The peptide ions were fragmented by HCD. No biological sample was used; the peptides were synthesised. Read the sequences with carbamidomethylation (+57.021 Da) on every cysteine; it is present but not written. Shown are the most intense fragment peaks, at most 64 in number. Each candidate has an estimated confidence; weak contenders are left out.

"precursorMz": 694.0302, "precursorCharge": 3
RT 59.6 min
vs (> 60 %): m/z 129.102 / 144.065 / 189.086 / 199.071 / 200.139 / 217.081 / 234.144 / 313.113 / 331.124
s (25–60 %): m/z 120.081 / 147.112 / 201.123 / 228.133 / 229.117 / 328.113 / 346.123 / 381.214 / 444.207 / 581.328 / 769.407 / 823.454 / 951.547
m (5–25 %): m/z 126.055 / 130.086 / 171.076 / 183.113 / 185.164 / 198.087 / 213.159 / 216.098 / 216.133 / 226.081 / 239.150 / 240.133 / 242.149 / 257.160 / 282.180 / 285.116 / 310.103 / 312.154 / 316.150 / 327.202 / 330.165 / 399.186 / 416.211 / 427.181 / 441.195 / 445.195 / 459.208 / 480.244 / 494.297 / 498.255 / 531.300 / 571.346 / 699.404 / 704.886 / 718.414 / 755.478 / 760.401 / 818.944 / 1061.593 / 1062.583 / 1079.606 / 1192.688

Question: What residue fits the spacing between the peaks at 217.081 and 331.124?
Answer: Spacing 114.043 -> asparagine (N), residue mass 114.043.

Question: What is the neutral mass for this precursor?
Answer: Neutral mass: 2079.069 Da; formula: (m/z − 1.00728) × 3.

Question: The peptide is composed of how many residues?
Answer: It contains 18 residues.

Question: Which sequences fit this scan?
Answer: DTNLVESEIQKEISLFSK (high, 99%)

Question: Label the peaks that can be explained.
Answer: 120.081 imm F; 129.102 y1-H2O; 130.086 y1-NH3; 147.112 y1; 183.113 int IS-H2O; 185.164 int LV-CO; 189.086 a2; 198.087 int TN-H2O; 199.071 b2-H2O; 200.139 int NL-CO; 201.123 int IS; 213.159 int LV; 216.098 int TN; 216.133 y2-H2O; 217.081 b2; 228.133 int NL; 229.117 int VE; 234.144 y2; 242.149 int IQ; 257.160 int QK; 312.154 int SEI-H2O; 313.113 b3-H2O; 316.150 int VES; 327.202 int NLV; 328.113 int ESE-H2O; 330.165 int SEI; 331.124 b3; 346.123 int ESE; 381.214 y3; 416.211 a4; 427.181 b4-NH3; 444.207 b4; 445.195 int VESE; 459.208 int ESEI; 494.297 y4; 531.300 y9-H2O²⁺; 581.328 y5; 704.886 y12²⁺; 760.401 y13-H2O²⁺; 769.407 y13²⁺; 818.944 y14²⁺; 823.454 y7; 951.547 y8; 1061.593 y9-H2O; 1062.583 y9-NH3; 1079.606 y9; 1192.688 y10

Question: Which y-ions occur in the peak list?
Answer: y1, y2, y3, y4, y5, y7, y8, y9, y10, y12, y13 and y14.

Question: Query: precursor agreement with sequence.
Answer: The error is -2.3 ppm, given a calculated m/z of 694.0318.

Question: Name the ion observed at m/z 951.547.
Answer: m/z: 951.547 | Ion: y8 | Description: the last 8 residues (KEISLFSK), charge 1+

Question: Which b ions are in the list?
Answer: b2, b3 and b4.